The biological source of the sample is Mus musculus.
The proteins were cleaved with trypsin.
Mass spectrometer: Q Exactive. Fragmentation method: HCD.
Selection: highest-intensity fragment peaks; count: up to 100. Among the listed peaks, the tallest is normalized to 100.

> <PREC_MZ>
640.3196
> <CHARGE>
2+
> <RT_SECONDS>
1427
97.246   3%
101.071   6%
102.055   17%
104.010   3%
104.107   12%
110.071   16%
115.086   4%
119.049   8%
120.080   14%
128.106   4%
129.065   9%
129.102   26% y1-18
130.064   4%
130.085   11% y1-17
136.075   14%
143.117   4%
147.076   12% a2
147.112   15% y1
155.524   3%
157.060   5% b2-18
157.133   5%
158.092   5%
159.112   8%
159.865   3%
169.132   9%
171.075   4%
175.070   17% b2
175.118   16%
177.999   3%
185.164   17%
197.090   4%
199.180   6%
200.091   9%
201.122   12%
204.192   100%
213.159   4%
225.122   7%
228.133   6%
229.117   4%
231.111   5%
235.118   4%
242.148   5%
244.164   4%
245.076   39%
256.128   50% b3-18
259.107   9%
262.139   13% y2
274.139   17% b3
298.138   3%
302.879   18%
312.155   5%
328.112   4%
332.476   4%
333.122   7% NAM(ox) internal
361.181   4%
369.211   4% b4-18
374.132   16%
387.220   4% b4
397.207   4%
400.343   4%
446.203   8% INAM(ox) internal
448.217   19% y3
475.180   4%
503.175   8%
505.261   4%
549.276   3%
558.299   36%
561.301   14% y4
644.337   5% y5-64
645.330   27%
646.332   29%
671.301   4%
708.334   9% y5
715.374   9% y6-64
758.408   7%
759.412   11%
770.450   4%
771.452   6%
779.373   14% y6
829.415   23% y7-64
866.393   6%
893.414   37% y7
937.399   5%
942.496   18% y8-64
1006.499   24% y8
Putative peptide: SSVINAM(ox)LWDK
Assignment confidence: confident
Mass error: -2.5 ppm; Backbone bonds with an ion: 9 of 10; Protein: Mitofusin-1 (Mfn1, Q811U4); Position in protein: 89-99; Taxon: Mus musculus; Measured neutral mass: 1278.625 Da